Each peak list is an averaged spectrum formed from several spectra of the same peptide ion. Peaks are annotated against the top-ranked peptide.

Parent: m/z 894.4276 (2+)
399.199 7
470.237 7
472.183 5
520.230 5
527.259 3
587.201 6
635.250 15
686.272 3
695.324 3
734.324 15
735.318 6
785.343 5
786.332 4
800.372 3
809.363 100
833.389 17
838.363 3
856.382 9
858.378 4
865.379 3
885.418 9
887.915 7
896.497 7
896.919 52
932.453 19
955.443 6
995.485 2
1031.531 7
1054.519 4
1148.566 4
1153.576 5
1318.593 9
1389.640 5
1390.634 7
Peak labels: 809.363 (y15++), 932.453 (y8+), 833.389 (y7+), 734.324 (y6+), 635.250 (y5+), 856.382 (b9+), 1318.593 (y12+), 885.418 (prec-H2O++), 470.237 (b5+), 399.199 (b4+), 1390.634 (y13+ 13C), 1031.531 (y9+), 587.201 (int(PMAGDD)), 735.318 (y6+ 13C), 955.443 (b10+), 1153.576 (b12+), 1389.640 (y13+), 472.183 (int(PMAGD)), 520.230 (y4+), 1054.519 (b11+), 838.363 (b9-H2O+), 800.372 (y15-H2O++), 695.324 (y13++), 527.259 (b6+)
Candidate sequences: {"GLPMAGDDVVVVDSEER": "confident, 99%"}
Modified residues: none
Share of listed intensity explained: 75%
Residues whose order the peaks leave open: G1-L2, P3-M4, S14-R17

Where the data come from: Sample organism: Zea mays. Frag. method: CID.